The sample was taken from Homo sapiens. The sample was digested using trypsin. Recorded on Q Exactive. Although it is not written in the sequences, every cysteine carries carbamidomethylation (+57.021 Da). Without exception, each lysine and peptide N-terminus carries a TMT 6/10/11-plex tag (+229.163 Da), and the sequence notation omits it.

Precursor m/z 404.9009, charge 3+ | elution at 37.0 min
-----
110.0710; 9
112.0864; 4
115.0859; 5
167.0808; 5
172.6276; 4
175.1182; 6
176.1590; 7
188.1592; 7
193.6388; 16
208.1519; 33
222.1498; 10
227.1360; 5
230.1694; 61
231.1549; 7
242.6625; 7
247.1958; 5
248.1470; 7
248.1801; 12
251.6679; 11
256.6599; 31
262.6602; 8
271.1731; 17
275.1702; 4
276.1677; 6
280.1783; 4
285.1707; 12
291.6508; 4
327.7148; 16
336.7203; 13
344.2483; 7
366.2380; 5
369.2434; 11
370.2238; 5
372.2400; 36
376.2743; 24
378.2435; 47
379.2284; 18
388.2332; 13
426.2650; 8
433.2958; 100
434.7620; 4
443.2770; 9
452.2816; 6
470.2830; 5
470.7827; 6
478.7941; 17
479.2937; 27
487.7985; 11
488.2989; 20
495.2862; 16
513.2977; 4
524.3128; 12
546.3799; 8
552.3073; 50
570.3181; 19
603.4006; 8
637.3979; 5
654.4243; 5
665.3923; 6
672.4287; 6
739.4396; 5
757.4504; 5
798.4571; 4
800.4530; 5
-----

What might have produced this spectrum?
- RGS[Phospho]GLGK (prob. 99%)

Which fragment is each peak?
376.2743 = y1, 433.2958 = y2, 546.3799 = y3, 603.4006 = y4, 193.6388 = b1²⁺, 222.1498 = b2²⁺, 672.4287 = y5-H3PO4, 426.2650 = b2-NH3, 256.6599 = b3-H3PO4²⁺, 285.1707 = b4-H3PO4²⁺, 739.4396 = b6-H3PO4, 370.2238 = b6-H3PO4²⁺, 372.2400 = p-H3PO4³⁺, 112.0864 = imm. R-NH3, 230.1694 = tag ion